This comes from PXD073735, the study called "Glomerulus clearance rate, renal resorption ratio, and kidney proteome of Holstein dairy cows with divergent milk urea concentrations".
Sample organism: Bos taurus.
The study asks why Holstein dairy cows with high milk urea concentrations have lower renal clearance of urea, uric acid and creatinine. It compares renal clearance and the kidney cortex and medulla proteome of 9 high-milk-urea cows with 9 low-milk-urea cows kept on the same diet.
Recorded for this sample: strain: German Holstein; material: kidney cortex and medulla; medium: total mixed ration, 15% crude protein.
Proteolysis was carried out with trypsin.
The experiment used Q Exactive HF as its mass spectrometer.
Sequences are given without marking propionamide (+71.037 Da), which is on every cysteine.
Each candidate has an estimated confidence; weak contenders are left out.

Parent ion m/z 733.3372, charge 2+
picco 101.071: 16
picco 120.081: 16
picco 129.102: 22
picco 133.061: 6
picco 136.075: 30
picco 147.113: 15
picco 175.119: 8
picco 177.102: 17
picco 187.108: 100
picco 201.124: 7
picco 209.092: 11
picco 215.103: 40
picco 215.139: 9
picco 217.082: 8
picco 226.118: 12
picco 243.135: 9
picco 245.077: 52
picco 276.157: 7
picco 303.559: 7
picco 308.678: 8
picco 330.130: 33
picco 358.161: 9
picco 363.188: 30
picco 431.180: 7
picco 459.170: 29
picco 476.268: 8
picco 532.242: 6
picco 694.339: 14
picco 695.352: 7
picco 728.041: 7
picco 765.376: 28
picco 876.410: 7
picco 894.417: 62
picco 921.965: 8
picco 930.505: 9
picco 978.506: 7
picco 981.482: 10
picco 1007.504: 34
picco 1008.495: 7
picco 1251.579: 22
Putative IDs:
1. DVDEIEAW(diox)ISEK - 0.90
Formula: C63H96N14O26
Calculated monoisotopic mass: 1464.6620 Da
Error: -1.5 ppm
Share of listed intensity explained: 75%
Bonds covered: 10 of 11
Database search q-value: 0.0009
Precursor neutral mass: 1464.660 Da
Assignments:
ion	m/z
a2	187.108
y7	894.417
internal DE	245.077
b2	215.103
y8	1007.504
b3	330.130
y3	363.188
b4	459.170
y6	765.376
y1-H2O	129.102
y10	1251.579
y1	147.113
y5	694.339
internal EI	243.135
internal DEI	358.161
internal EI-CO	215.139
y4	476.268
internal SE	217.082
y7-H2O	876.410
internal IS	201.124
a4	431.180
y2	276.157
internal IEAW(diox)	532.242